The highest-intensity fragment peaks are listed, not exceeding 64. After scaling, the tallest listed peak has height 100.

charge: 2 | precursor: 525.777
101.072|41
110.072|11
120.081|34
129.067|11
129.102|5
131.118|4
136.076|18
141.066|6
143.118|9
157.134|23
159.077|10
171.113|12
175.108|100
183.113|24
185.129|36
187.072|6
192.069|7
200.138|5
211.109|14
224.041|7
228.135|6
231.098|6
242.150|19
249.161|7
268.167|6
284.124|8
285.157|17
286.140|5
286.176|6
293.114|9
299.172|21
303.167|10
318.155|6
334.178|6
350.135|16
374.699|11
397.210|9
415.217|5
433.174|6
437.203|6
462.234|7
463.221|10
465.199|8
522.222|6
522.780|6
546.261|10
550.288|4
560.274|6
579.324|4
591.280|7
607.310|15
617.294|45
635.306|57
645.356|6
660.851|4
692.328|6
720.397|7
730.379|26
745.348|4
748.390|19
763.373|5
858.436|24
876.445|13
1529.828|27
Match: not identified

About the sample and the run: Sampled organism(s): Bacillus subtilis subsp. subtilis str. 168. The sample: strain: 168. The peptides result from digestion with trypsin. What were the spectra measured on? Q Exactive.